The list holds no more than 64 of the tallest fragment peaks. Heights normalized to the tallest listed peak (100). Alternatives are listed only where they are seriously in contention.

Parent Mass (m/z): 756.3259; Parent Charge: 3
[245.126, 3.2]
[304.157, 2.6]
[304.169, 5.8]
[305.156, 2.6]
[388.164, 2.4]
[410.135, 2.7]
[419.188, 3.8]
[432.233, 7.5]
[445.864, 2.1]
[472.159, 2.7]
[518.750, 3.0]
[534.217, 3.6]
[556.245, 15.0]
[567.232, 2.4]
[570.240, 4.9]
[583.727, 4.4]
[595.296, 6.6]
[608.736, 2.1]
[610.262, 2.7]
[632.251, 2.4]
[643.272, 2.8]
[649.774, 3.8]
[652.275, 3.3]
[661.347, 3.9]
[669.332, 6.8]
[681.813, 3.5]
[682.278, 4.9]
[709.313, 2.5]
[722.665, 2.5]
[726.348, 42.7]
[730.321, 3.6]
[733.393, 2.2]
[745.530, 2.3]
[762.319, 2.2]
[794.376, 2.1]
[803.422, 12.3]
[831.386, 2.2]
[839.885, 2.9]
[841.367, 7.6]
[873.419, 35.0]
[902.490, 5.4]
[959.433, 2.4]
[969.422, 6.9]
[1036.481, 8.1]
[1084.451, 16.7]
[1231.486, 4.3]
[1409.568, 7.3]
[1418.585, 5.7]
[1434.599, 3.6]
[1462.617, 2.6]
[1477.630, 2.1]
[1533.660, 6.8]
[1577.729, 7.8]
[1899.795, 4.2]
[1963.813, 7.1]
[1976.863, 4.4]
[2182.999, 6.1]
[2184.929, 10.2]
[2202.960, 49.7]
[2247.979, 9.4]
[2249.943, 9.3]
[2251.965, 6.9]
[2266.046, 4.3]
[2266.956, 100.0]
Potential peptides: {"RFQYMDQDM[Oxidation]YFGLHDER": "99%"}
Modifications: oxidation on M9 | Theoretical neutral mass: 2265.9572 Da | Share of listed intensity explained: 58% | Backbone bonds with an ion: 12 of 16 | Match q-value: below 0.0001 | Protein match: Venom factor isoform X1 (LOC106592053, A0ABM3DZ83) | Position in protein: 40-56 | Order taken from the database: R1-Q3, F11-G12, E16-R17
Annotated peaks:
parent 2266.956
b5 726.348
y7 873.419
b8 1084.451
y4 556.245
y8 1036.481
b6 841.367
b3 432.233
y11-NH3 1409.568
b15 1963.813
b7 969.422
y5 669.332
b4 595.296
internal FQYM 570.240
b9 1231.486
y15-CH4SO 1899.795
y10²⁺ 649.774
y3 419.188
b8-NH3²⁺ 534.217
y8²⁺ 518.750
internal YMD 410.135
y2 304.157
b5-NH3 709.313
y12-CH4SO 1477.630

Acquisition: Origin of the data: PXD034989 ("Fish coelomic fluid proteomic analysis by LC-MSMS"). The proteins underwent trypsin digestion. Which instrument? timsTOF Pro.